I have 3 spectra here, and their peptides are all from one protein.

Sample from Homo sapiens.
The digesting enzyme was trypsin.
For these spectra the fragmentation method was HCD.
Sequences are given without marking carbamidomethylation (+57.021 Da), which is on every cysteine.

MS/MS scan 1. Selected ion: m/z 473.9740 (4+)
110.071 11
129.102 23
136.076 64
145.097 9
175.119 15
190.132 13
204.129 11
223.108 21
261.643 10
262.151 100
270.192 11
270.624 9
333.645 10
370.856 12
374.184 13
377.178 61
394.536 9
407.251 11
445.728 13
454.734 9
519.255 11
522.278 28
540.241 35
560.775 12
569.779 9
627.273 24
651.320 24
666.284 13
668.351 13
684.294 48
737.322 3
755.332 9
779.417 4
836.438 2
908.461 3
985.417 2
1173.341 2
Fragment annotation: y2 262.151, imm Y 136.076, y3 377.178, y6 684.294, y4 540.241, b4 522.278, b5 651.320, y5 627.273, y1 175.119, b7-H2O^2 445.728, y6-H2O 666.284, b9-H2O^2 560.775, b3^2 204.129, b3 407.251, imm H 110.071, b8^2 519.255, b2 270.192, b4^2 261.643, y6-H2O^2 333.645, b7^2 454.734, b9^2 569.779, y7 755.332, y4^2 270.624, b6 779.417, b7 908.461, y7-H2O 737.322, y9 985.417
Leading candidate: RLHDEKEETAGSYDSR (0.99)

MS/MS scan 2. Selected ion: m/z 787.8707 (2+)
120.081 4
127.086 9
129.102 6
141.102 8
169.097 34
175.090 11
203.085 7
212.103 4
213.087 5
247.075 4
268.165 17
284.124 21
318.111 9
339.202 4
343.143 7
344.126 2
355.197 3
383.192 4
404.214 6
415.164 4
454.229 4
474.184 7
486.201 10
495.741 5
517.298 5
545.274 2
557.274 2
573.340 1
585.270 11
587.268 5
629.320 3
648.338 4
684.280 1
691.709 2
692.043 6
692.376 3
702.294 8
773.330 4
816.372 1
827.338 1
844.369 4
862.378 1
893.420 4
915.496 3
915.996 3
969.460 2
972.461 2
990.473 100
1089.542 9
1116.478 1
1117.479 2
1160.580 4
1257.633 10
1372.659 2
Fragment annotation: y9 990.473, int(PA) 169.097, int(DPA) 284.124, int(PAV) 268.165, b6 585.270, a2 175.090, y12 1257.633, b5 486.201, b3 318.111, y10 1089.542, int(PA-CO) 141.102, int(PNMMID) 702.294, int(PNMM) 474.184, int(PNM) 343.143, b2 203.085, y4 404.214, y1-H2O 129.102, int(DP) 213.087, y9^2 495.741, int(PNMMI) 587.268, y5 517.298, y11 1160.580, int(PN) 212.103, b4 415.164, y6 648.338, int(DPAV) 383.192, int(MD) 247.075, y8 893.420, y12^2 629.320, int(MDP) 344.126, y9-H2O 972.461, y13 1372.659, y10^2 545.274, a6 557.274
Leading candidate: AMDPAVPNMMIDAAK (0.99)

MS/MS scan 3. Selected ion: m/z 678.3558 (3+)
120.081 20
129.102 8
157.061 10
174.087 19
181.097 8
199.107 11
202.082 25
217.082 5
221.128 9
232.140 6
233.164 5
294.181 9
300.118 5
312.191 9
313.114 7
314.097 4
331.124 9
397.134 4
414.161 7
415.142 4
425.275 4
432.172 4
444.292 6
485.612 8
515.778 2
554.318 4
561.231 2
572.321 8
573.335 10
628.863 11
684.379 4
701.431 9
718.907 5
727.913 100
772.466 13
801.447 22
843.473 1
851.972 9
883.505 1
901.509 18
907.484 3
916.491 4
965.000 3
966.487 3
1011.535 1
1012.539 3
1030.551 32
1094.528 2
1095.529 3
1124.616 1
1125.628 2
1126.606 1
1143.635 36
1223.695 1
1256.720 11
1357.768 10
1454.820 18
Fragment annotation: y13^2 727.913, y10 1143.635, y9 1030.551, b2 202.082, y14^2 801.447, imm F 120.081, a2 174.087, y13 1454.820, y8 901.509, y7 772.466, y11^2 628.863, int(PT) 199.107, y11 1256.720, y5 573.335, y12 1357.768, b3 331.124, y15^2 851.972, int(PTI-H2O) 294.181, y6 701.431, int(PTI) 312.191, y10^2 572.321, int(PT-H2O) 181.097, b3-H2O 313.114, b4-H2O 414.161, y2 232.140, y4 444.292, y13-H2O^2 718.907, int(SE) 217.082, int(PTIL) 425.275, b3-NH3 314.097, b4-NH3 415.142, y16^2 916.491, b4 432.172, int(PTILE) 554.318, y16-H2O^2 907.484, y9-H2O 1012.539, y9^2 515.778, b5-H2O 561.231, y10-H2O 1125.628, y10-NH3 1126.606, y8-H2O 883.505
Leading candidate: NSETFPTILEEAKELVGR (0.99)

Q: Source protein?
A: Protein diaphanous homolog 1 (DIAPH1, O60610).

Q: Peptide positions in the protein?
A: RLHDEKEETAGSYDSR (197-212), AMDPAVPNMMIDAAK (247-261), NSETFPTILEEAKELVGR (1253-1270).

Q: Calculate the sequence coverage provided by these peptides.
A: 49 of 1272 amino acid residues (4%).